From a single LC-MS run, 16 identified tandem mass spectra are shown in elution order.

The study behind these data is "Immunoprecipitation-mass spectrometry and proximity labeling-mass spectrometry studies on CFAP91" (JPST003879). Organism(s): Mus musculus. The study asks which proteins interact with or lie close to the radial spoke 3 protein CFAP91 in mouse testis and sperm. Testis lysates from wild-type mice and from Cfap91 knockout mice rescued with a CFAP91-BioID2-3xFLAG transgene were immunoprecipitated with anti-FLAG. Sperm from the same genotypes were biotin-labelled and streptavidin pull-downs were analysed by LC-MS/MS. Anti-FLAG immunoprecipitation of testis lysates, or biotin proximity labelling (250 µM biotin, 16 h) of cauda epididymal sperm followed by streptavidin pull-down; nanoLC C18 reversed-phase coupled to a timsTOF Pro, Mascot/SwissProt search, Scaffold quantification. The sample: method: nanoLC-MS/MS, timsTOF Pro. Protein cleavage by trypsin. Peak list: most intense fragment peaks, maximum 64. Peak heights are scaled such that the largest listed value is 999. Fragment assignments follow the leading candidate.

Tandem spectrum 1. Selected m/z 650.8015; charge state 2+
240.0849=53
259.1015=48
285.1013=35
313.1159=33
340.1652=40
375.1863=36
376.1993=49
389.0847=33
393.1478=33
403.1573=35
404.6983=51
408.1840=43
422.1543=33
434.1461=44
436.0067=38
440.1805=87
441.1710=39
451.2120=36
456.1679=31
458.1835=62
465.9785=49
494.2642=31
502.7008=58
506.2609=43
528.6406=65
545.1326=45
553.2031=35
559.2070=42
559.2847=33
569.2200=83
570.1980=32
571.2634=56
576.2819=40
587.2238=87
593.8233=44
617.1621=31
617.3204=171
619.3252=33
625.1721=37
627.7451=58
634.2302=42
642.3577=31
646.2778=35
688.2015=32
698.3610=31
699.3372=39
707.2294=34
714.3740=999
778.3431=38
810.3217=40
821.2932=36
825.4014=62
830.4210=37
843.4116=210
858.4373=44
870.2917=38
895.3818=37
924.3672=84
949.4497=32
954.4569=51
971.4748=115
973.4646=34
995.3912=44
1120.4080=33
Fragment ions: 440.1805 b4-H2O, 458.1835 b4, 569.2200 b5-H2O, 570.1980 b5-NH3, 587.2238 b5, 617.3204 y5, 714.3740 y6, 825.4014 y7-H2O, 843.4116 y7, 954.4569 y8-NH3, 971.4748 y8
Best candidate: EAEQEPELEAR
Confidence in the match: fairly high, 90%
Mods: none; Precursor error: -4.5 ppm; Precursor neutral mass: 1299.588 Da

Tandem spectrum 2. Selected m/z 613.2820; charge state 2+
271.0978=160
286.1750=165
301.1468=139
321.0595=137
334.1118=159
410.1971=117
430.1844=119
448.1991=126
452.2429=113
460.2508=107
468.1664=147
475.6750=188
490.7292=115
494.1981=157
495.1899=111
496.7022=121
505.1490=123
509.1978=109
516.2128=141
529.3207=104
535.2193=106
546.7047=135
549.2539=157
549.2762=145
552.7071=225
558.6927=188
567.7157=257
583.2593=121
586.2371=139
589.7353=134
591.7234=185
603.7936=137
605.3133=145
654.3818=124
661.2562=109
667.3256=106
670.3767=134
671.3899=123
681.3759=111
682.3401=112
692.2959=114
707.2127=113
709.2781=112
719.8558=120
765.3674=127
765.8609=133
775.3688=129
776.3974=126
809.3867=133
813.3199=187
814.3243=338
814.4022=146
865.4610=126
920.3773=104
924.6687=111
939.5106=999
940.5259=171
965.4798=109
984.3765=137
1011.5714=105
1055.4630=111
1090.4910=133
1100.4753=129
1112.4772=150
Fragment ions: 301.1468 y3-H2O, 448.1991 y4, 813.3199 y7, 1055.4630 y9, 1112.4772 y10
Best candidate: LGELYDSEGDK
Confidence in the match: fairly high, 90%
Mods: none; Precursor error: -1.3 ppm; Precursor neutral mass: 1224.549 Da

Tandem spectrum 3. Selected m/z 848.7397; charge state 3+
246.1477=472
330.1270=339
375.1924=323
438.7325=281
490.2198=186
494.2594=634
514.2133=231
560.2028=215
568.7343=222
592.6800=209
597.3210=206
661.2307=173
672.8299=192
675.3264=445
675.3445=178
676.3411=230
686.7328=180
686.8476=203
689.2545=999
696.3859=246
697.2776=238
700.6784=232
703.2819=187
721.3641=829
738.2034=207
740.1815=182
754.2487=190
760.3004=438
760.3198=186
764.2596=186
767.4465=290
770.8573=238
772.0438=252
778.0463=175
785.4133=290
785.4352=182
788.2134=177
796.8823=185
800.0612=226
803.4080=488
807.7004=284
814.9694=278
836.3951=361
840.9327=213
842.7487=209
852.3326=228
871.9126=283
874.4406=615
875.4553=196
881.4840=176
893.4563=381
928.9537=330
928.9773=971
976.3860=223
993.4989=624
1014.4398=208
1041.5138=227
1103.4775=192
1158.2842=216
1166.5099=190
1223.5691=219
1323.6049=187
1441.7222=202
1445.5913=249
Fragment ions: 330.1270 b3, 375.1924 y3, 490.2198 y4, 494.2594 y9^2+, 672.8299 y12^2+, 675.3445 y6, 689.2545 b6, 721.3641 y13^2+, 760.3004 b7, 785.4133 y14^2+, 803.4080 y7, 840.9327 y15-NH3^2+, 842.7487 precursor-H2O^3+, 874.4406 y8, 1103.4775 b10, 1441.7222 y13
Best candidate: VDDTEEASQKPEDILAQGKDEAR
Confidence in the match: high, 99%
Mods: none; Precursor error: -0.6 ppm; Precursor neutral mass: 2543.197 Da

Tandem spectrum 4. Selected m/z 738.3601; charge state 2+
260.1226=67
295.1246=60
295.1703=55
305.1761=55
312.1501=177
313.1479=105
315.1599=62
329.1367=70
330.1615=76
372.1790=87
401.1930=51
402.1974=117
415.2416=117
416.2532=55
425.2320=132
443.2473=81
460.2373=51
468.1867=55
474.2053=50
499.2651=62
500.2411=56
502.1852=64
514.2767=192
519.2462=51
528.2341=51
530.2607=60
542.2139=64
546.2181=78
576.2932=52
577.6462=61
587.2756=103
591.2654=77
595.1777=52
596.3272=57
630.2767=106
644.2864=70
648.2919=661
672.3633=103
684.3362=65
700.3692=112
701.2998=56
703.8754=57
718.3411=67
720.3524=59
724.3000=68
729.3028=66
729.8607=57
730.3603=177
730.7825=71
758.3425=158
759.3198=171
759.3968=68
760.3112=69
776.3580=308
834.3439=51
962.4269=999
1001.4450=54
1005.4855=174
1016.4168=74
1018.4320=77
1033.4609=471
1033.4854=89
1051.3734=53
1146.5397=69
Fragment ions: 312.1501 b3-H2O, 330.1615 b3, 372.1790 y3-H2O, 425.2320 b4-H2O, 443.2473 b4, 499.2651 int(IAWQ), 514.2767 b5, 591.2654 y6, 630.2767 y7-H2O, 648.2919 y7, 672.3633 a6, 700.3692 b6, 729.8607 precursor-NH3^2+, 758.3425 y8-H2O, 759.3198 y8-NH3, 776.3580 y8, 962.4269 y9, 1016.4168 y10-NH3, 1033.4609 y10, 1146.5397 y11
Best candidate: LSEIAWQGSGGNEK
Confidence in the match: fairly high, 90%
Mods: none; Precursor error: +0.3 ppm; Precursor neutral mass: 1474.706 Da

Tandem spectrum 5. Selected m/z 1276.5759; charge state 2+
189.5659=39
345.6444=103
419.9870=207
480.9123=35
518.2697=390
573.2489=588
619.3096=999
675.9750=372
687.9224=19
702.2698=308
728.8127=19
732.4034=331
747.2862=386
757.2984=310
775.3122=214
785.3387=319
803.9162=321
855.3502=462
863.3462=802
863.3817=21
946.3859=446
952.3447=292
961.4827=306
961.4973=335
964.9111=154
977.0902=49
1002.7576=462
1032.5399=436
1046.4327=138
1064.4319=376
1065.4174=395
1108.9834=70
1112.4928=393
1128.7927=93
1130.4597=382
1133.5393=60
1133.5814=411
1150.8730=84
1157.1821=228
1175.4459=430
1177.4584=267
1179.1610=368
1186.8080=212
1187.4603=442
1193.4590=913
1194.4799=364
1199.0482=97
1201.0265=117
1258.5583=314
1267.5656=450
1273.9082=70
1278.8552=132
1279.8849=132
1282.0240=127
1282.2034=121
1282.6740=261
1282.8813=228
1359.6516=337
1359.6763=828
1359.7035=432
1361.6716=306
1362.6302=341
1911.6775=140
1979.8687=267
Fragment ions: 518.2697 y4, 573.2489 b5, 619.3096 y5, 732.4034 y6, 757.2984 b7-H2O, 775.3122 b7, 961.4973 y8, 1032.5399 y9, 1046.4327 b10-H2O, 1064.4319 b10, 1133.5814 y10, 1175.4459 b11-H2O, 1193.4590 b11, 1267.5656 precursor-H2O^2+, 1359.6763 y12, 1979.8687 y18
Best candidate: DQELSSDSTTEPETATQLTSQQR
Confidence in the match: fairly high, 90%
Mods: none; Precursor error: -5.8 ppm; Precursor neutral mass: 2551.137 Da

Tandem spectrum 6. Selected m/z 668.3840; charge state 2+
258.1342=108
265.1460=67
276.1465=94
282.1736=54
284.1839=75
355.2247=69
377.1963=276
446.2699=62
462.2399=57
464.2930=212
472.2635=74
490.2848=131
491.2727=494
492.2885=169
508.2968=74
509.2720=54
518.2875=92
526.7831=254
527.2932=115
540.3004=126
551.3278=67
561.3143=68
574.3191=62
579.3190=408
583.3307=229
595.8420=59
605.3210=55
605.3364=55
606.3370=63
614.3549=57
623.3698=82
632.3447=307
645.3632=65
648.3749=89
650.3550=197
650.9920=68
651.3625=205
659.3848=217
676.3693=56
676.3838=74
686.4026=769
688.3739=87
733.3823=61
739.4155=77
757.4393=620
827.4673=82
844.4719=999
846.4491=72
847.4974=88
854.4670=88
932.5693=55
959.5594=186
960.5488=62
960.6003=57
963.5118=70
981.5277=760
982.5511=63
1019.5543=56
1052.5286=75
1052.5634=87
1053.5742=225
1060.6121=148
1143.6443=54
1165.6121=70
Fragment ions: 377.1963 y3, 464.2930 a5, 490.2848 y4, 491.2727 y9^2+, 492.2885 b5, 526.7831 y10^2+, 540.3004 int(PVLTE), 551.3278 a6, 561.3143 b6-H2O, 574.3191 y11-H2O^2+, 579.3190 b6, 583.3307 y11^2+, 632.3447 b7-H2O, 650.3550 b7, 686.4026 y6, 757.4393 y7, 844.4719 y8, 959.5594 b10, 963.5118 y9-H2O, 981.5277 y9, 1052.5634 y10, 1060.6121 b11
Best candidate: GILAHSAPVLTEK
Confidence in the match: high, 99%
Mods: none; Precursor error: -1.8 ppm; Precursor neutral mass: 1334.753 Da

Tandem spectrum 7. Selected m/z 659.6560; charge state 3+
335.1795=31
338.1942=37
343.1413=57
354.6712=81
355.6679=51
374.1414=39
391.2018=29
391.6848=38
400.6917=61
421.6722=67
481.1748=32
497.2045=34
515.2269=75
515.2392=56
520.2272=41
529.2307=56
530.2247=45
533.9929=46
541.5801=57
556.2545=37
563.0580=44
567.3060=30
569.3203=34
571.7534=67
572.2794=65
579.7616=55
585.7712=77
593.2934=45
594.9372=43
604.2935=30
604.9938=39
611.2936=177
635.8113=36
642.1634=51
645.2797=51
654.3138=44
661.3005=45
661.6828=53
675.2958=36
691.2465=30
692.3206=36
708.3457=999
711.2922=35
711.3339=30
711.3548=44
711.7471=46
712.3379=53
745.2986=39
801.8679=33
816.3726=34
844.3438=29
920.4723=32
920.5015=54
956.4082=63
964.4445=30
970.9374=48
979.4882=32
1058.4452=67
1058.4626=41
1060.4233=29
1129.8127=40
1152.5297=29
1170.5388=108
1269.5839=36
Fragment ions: 520.2272 b9-H2O^2+, 529.2307 b9^2+, 585.7712 b10^2+, 611.2936 y4, 708.3457 y5, 712.3379 b6, 920.5015 y7, 1152.5297 b10-H2O, 1170.5388 b10
Best candidate: SKPFHDSEELVPLC[+57.0215]YR
Confidence in the match: fairly high, 90%
Mods: carbamidomethylation on C14; Precursor error: -0.0 ppm; Precursor neutral mass: 1975.946 Da

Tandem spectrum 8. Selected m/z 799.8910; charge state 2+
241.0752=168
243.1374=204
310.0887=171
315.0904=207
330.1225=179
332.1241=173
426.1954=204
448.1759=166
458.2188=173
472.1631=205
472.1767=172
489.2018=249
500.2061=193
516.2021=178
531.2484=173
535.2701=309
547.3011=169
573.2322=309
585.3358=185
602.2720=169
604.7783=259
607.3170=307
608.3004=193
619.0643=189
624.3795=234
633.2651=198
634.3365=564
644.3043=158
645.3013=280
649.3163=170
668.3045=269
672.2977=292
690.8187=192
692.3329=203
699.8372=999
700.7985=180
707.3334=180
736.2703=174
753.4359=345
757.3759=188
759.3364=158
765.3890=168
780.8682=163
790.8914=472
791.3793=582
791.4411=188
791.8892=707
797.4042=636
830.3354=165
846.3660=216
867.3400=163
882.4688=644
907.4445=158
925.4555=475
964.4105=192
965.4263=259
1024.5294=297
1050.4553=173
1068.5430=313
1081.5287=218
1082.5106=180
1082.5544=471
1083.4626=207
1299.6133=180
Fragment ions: 531.2484 b5, 624.3795 y5, 649.3163 y10^2+, 668.3045 b11-H2O^2+, 690.8187 y11-H2O^2+, 699.8372 y11^2+, 753.4359 y6, 790.8914 precursor-H2O^2+, 791.3793 precursor-NH3^2+, 846.3660 b7, 882.4688 y7, 1068.5430 y8
Best candidate: SLTNDWEEHLQVK
Confidence in the match: high, 99%
Mods: none; Precursor error: -3.9 ppm; Precursor neutral mass: 1597.767 Da

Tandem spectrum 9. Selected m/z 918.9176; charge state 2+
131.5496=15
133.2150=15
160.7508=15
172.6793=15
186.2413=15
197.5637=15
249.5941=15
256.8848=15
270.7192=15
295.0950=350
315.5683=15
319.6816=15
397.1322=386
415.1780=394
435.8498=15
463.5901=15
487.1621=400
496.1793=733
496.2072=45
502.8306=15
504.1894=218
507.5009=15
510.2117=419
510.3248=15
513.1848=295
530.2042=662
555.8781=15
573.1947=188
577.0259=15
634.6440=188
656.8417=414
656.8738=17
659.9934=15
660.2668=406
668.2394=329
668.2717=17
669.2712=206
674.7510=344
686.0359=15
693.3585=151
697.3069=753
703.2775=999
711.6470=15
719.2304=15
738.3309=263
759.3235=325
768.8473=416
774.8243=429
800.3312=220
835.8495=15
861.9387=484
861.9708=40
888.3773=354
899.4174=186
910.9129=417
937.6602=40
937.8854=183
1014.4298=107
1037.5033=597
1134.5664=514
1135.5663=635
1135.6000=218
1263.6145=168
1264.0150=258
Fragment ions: 487.1621 b5-NH3, 504.1894 b5, 697.3069 y5, 703.2775 b8, 800.3312 b9, 1037.5033 y8, 1134.5664 y9, 1135.5663 y9 M+1
Best candidate: SGQC[+57.0215]AAGAPVLQFTNC[+57.0215]R
Confidence in the match: fairly high, 90%
Mods: carbamidomethylation on C4 and carbamidomethylation on C16; Precursor error: -10.9 ppm; Precursor neutral mass: 1835.821 Da

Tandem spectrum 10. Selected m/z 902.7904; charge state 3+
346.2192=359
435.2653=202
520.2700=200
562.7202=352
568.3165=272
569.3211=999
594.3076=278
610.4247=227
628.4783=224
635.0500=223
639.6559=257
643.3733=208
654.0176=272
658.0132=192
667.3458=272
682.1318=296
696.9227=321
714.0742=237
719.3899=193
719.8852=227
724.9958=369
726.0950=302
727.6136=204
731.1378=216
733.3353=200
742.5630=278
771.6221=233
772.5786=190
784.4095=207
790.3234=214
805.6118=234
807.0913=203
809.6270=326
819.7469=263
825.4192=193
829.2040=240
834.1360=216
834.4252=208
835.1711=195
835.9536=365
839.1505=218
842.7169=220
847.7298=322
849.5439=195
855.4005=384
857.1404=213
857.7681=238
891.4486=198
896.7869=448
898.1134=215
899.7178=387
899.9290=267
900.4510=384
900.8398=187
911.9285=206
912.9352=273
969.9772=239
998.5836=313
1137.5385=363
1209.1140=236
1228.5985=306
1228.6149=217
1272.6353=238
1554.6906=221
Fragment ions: 346.2192 b3-H2O, 435.2653 b4, 520.2700 y8^2+, 568.3165 b10^2+, 643.3733 b6, 719.3899 b13^2+, 719.8852 b13^2+ M+1, 825.4192 b15-H2O^2+, 834.4252 b15^2+, 891.4486 y7-NH3, 896.7869 precursor-H2O^3+, 998.5836 b9, 1228.6149 y21^2+, 1554.6906 y13-NH3
Best candidate: HILAAHEIIHSNTETMLEEQVYK
Confidence in the match: fairly high, 90%
Mods: none; Precursor error: +0.4 ppm; Precursor neutral mass: 2705.349 Da

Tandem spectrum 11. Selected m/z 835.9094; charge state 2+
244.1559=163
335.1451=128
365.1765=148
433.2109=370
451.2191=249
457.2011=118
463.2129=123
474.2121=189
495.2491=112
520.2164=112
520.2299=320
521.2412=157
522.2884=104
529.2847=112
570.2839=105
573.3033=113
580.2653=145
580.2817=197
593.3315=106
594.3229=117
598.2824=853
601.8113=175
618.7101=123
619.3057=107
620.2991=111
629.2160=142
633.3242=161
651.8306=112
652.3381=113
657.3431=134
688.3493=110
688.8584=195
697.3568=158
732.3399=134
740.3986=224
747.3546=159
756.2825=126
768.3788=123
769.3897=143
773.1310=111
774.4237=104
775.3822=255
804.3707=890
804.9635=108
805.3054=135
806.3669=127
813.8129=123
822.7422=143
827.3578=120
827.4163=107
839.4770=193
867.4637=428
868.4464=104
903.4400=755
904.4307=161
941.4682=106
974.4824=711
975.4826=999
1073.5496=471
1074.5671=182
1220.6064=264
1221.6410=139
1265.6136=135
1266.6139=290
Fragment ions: 335.1451 y2, 433.2109 b4-H2O, 451.2191 b4, 463.2129 y4, 520.2299 y5, 580.2817 b5-H2O, 598.2824 b5, 619.3057 y6, 697.3568 b6, 740.3986 a7, 747.3546 y7, 768.3788 b7, 804.3707 y8, 827.4163 precursor-NH3^2+, 867.4637 b8, 903.4400 y9, 974.4824 y10, 1073.5496 y11, 1220.6064 y12
Best candidate: SSYLFVAVGQVGGAC[+57.0215]R
Confidence in the match: fairly high, 90%
Mods: carbamidomethylation on C15; Precursor error: -12.2 ppm; Precursor neutral mass: 1669.804 Da

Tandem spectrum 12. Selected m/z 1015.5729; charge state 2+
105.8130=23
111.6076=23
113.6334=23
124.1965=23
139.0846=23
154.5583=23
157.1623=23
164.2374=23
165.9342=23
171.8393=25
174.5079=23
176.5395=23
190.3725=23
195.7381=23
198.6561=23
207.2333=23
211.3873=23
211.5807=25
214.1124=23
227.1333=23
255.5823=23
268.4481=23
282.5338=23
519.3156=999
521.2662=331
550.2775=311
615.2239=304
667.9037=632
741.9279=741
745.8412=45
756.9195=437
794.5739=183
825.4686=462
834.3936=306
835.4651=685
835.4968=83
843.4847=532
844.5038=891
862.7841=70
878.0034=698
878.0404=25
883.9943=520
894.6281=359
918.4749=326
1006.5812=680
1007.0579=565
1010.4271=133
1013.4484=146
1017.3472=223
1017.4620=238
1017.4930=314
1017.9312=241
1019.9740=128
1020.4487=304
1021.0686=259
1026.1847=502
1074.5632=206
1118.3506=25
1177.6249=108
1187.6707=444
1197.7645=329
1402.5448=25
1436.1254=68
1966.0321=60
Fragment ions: 519.3156 y5, 667.9037 y12^2+, 825.4686 y8-H2O, 843.4847 y8, 1006.5812 precursor-H2O^2+, 1007.0579 precursor-NH3^2+, 1074.5632 b9, 1187.6707 b10, 1197.7645 y11
Best candidate: FSQSVFHLKLPQVLSATK
Confidence in the match: fairly high, 85%
Mods: none; Precursor error: -2.4 ppm; Precursor neutral mass: 2029.131 Da

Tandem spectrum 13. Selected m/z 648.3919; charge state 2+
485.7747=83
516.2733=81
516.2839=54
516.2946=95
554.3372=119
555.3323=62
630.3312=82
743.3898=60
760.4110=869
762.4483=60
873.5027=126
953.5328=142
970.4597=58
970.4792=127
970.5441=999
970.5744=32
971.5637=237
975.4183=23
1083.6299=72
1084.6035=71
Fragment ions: 485.7747 y9^2+, 516.2839 y5, 554.3372 int(PIIMV), 743.3898 y7-NH3, 760.4110 y7, 873.5027 y8, 953.5328 y9-NH3, 970.5441 y9, 1083.6299 y10
Best candidate: VLIPIIMVNGAR
Confidence in the match: fairly high, 90%
Mods: none; Precursor error: -7.9 ppm; Precursor neutral mass: 1294.769 Da

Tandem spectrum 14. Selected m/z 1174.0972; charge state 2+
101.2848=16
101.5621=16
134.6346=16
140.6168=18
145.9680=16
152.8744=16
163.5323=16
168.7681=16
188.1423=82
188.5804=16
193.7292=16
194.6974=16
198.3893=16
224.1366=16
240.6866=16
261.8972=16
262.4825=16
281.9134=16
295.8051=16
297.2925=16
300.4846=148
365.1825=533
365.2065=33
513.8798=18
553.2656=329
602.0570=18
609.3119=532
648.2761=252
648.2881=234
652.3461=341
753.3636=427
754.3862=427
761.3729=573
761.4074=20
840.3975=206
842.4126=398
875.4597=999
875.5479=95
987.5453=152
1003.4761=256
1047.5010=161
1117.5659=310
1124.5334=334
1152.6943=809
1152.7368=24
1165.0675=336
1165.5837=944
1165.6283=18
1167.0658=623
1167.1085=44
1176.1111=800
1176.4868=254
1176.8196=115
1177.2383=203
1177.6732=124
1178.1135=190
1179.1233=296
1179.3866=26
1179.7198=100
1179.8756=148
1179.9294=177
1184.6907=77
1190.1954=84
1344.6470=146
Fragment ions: 553.2656 b5, 648.2881 y5, 652.3461 b6, 754.3862 y12^2+, 761.3729 y6, 987.5453 y8, 1003.4761 b9, 1047.5010 y18-NH3^2+, 1124.5334 y19^2+, 1165.0675 precursor-H2O^2+, 1165.5837 precursor-NH3^2+
Best candidate: VHQSTVTSYLEDIILNTEER
Confidence in the match: fairly high, 90%
Mods: none; Precursor error: +4.1 ppm; Precursor neutral mass: 2346.180 Da

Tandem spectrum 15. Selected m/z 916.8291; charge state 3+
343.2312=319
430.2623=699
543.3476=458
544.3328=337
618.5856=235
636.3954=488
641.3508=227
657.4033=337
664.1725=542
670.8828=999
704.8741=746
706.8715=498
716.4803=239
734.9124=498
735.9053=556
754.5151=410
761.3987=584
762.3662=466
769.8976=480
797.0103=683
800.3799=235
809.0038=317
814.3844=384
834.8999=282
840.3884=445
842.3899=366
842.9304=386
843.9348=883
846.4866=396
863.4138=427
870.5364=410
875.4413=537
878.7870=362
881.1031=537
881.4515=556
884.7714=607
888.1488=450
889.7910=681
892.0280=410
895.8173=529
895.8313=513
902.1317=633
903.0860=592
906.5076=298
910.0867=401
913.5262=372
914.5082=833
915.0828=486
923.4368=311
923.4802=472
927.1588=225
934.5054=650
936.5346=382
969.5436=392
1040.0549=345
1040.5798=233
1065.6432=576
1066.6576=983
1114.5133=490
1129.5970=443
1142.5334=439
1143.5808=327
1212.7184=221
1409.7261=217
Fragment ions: 343.2312 y3, 430.2623 y4, 543.3476 y5, 670.8828 y12^2+, 704.8741 b11^2+, 734.9124 y13^2+, 913.5262 y16^2+, 923.4802 b7, 1212.7184 y11
Best candidate: FFDRPFLPFLQQM[+15.9949]PLNVVLSPVK
Confidence in the match: fairly high, 90%
Mods: oxidation on M13; Precursor error: -7.9 ppm; Precursor neutral mass: 2747.465 Da

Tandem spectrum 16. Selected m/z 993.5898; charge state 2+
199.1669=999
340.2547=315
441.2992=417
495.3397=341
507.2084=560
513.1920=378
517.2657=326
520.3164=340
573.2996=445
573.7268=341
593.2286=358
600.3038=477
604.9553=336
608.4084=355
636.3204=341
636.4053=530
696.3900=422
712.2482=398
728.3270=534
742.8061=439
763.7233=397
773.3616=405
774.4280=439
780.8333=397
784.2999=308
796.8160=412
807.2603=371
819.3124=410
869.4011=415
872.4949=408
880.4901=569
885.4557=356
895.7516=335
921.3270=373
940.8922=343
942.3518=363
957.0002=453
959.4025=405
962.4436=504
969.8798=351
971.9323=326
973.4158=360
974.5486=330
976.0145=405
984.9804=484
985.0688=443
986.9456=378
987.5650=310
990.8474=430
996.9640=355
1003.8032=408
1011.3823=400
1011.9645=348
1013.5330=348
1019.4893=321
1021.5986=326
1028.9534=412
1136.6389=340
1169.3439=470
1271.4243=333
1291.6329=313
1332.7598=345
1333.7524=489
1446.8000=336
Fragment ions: 340.2547 b3, 636.4053 b6-H2O, 774.4280 y13^2+, 880.4901 y15^2+, 985.0688 precursor-NH3^2+, 1021.5986 y8, 1136.6389 y9, 1332.7598 y11, 1333.7524 y11 M+1, 1446.8000 y12
Best candidate: IIIVTNPVDILTYVVWK
Confidence in the match: fairly high, 90%
Mods: none; Precursor error: +2.5 ppm; Precursor neutral mass: 1985.165 Da